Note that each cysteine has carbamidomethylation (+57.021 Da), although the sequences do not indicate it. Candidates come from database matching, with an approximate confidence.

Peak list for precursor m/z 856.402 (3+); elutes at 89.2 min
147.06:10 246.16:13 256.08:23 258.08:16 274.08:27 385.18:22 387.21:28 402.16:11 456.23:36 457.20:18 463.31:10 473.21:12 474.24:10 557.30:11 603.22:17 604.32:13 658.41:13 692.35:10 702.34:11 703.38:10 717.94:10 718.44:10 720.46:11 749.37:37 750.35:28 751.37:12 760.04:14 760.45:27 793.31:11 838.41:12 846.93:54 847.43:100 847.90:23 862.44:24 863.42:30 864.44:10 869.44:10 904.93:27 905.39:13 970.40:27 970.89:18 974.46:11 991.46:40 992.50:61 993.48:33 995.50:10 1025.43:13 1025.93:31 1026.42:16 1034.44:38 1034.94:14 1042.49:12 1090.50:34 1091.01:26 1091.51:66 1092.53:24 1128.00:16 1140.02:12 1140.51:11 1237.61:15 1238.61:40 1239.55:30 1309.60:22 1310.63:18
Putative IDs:
- DSALIQMADGNQSQLAMNHLN[-17.0265]GQK: 15%
- DSALIQMADGNQSQLAMN[-17.0265]HLNGQK: 15%
- DSALIQMADGNQSQLAMNHLNGQ[-17.0265]K: 5%
The fragments leave the site open.
Observed mass: 2566.184 Da
Peaks accounted for under the best match:
147.06 → y1
793.31 → y7
995.50 → y9
869.44 → y16(2+)
904.93 → y17(2+)
970.40 → y18(2+)
1034.44 → y19(2+)
1091.51 → y20(2+)
274.08 → b3
387.21 → b4
258.08 → y2-NH3
1090.50 → y10-H2O
256.08 → b3-H2O
246.16 → a3
974.46 → a10

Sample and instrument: Sample: Homo sapiens. Protein cleavage by trypsin. Instrument: Orbitrap Fusion Lumos; fragmentation: HCD. Fragments were measured at unit resolution, so match them within 0.5 m/z.